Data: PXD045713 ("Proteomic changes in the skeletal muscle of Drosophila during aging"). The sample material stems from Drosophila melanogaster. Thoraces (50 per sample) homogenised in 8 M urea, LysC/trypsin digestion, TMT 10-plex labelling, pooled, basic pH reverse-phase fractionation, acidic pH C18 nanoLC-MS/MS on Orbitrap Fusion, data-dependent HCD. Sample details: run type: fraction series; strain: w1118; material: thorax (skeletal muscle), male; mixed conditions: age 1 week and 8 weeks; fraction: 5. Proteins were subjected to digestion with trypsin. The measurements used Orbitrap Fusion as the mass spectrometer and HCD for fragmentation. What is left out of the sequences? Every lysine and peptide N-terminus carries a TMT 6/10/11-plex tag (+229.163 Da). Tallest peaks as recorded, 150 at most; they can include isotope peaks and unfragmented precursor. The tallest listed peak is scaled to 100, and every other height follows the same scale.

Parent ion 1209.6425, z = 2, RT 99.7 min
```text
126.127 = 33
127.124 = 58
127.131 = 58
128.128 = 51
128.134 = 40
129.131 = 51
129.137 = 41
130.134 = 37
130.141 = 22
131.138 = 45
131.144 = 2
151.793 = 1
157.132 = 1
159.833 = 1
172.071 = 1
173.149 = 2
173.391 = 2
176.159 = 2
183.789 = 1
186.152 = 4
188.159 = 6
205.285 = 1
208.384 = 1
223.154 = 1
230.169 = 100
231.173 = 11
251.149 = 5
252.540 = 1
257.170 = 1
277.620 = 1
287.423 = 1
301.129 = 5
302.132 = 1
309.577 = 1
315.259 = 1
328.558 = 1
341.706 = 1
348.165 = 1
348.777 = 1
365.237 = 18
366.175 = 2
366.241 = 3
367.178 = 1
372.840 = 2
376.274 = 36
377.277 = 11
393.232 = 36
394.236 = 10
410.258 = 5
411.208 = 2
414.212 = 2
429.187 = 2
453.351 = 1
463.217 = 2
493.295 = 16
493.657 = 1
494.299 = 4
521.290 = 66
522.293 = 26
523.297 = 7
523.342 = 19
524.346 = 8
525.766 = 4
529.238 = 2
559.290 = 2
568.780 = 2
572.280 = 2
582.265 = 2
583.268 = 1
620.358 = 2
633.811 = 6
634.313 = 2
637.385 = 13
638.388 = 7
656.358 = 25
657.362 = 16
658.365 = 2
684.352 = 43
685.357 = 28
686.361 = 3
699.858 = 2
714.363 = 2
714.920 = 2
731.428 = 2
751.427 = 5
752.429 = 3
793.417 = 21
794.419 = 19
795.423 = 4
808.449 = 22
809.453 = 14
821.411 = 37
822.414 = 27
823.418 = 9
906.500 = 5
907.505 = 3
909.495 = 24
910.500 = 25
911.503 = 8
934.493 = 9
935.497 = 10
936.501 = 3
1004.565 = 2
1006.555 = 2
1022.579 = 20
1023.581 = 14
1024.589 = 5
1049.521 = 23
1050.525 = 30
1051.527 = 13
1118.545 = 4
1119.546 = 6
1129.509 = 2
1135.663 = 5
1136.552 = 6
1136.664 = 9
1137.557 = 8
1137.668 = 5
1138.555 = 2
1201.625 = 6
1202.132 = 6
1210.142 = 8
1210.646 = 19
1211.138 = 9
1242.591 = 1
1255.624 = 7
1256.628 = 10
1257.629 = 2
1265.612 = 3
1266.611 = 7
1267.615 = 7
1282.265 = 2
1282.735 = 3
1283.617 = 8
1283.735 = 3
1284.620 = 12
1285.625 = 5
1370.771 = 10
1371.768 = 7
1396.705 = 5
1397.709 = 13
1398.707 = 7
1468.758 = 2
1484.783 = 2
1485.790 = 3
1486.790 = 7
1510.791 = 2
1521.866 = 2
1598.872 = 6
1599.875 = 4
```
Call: YQYHLDSFIITGNNFK
How sure: high, 99%
Modified residues: only the fixed ones; Calculated monoisotopic mass: 2417.2785 Da; Error: -3.3 ppm; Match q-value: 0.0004; Protein match: Apolipophorins (apolpp, Q9V496); Position in protein: 2105-2120; Observed mass: 2417.270 Da; Order taken from the database: none
Annotation: 376.274 [y1] | 523.342 [y2] | 637.385 [y3] | 751.427 [y4] | 808.449 [y5] | 909.495 [y6] | 1022.579 [y7] | 1135.663 [y8] | 1282.735 [y9] | 1484.783 [y11] | 393.232 [b1] | 521.290 [b2] | 684.352 [b3] | 821.411 [b4] | 934.493 [b5] | 1049.521 [b6] | 1136.552 [b7] | 1283.617 [b8] | 1396.705 [b9] | 620.358 [y3-NH3] | 1004.565 [y7-H2O] | 1118.545 [b7-H2O] | 1265.612 [b8-H2O] | 365.237 [a1] | 493.295 [a2] | 656.358 [a3] | 793.417 [a4] | 906.500 [a5] | 1255.624 [a8] | 172.071 [int(GN)] | 223.154 [int(HL-CO)] | 251.149 [int(HL)] | 301.129 [int(YH)] | 366.175 [int(HLD)] | 414.212 [int(YHL)] | 429.187 [int(QYH)] | 463.217 [int(LDSF)] | 529.238 [int(YHLD)] | 230.169 [intact tag] | 126.127 [tag reporter] | 127.124 [tag reporter] | 127.131 [tag reporter] | 128.128 [tag reporter] | 128.134 [tag reporter] | 129.131 [tag reporter] | 129.137 [tag reporter] | 130.134 [tag reporter] | 130.141 [tag reporter] | 131.138 [tag reporter] | 131.144 [tag reporter] | 231.173 [intact tag 13C] | 302.132 [int(YH) 13C] | 366.241 [a1 13C] | 377.277 [y1 13C] | 394.236 [b1 13C] | 494.299 [a2 13C] | 522.293 [b2 13C] | 523.297 [b2 13C2] | 524.346 [y2 13C] | 638.388 [y3 13C] | 657.362 [a3 13C] | 658.365 [a3 13C2] | 685.357 [b3 13C] | 686.361 [b3 13C2] | 752.429 [y4 13C] | 794.419 [a4 13C] | 795.423 [a4 13C2] | 809.453 [y5 13C] | 822.414 [b4 13C] | 823.418 [b4 13C2] | 907.505 [a5 13C] | 910.500 [y6 13C] | 911.503 [y6 13C2] | 935.497 [b5 13C] | 936.501 [b5 13C2] | 1023.581 [y7 13C] | 1024.589 [y7 13C2] | 1050.525 [b6 13C] | 1051.527 [b6 13C2] | 1256.628 [a8 13C] | 1257.629 [a8 13C2] | 1283.735 [y9 13C] | 1284.620 [b8 13C] | 1285.625 [b8 13C2] | 1485.790 [y11 13C]